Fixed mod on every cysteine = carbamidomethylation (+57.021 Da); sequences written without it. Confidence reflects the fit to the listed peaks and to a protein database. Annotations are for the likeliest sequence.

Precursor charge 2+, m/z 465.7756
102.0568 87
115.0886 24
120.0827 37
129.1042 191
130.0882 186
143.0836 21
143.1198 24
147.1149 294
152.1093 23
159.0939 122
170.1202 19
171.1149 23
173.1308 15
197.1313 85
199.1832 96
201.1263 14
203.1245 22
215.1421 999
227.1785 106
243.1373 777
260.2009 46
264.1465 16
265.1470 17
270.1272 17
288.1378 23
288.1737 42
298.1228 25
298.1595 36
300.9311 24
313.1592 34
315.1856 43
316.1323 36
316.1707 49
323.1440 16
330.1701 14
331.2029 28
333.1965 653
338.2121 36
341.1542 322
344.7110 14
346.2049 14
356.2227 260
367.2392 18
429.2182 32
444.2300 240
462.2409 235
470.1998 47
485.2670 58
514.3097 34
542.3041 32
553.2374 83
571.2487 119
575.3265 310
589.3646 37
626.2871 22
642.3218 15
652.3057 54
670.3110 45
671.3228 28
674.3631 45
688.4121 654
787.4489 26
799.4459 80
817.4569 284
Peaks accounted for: 147.1149 -> y1 +K, 333.1965 -> y2 +W, 462.2409 -> y3 +E, 575.3265 -> y4 +I, 688.4121 -> y5 +I, 344.7110 -> y5²⁺, 817.4569 -> y6 +E, 243.1373 -> b2 +LE, 356.2227 -> b3 +I, 129.1042 -> y1-H2O, 130.0882 -> y1-NH3, 315.1856 -> y2-H2O, 316.1707 -> y2-NH3, 444.2300 -> y3-H2O, 799.4459 -> y6-H2O, 338.2121 -> b3-H2O, 215.1421 -> a2, 199.1832 -> int(II-CO), 227.1785 -> int(II), 288.1378 -> int(EW-CO), 298.1228 -> int(EW-H2O), 316.1323 -> int(EW), 429.2182 -> int(IEW), 485.2670 -> int(EIIE), 542.3041 -> int(IIEW), 102.0568 -> imm E, 159.0939 -> imm W
Match: LEIIEWK
Estimated confidence: 99%
Runners-up: none
Modified residues: none | Calculated monoisotopic mass: 929.5222 Da | Share of listed intensity explained: 80% | Backbone bonds with an ion: 6 of 6 | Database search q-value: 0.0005 | Measured neutral mass: 929.537 Da | Order not fixed by the main ion series: none

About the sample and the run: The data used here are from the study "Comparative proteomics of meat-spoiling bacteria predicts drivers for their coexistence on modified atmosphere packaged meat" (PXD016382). The sample: material: bacterial cells; medium: meat simulation medium; time: exponential growth phase. The sample was digested using trypsin. Setup: Q Exactive HF-X, HCD.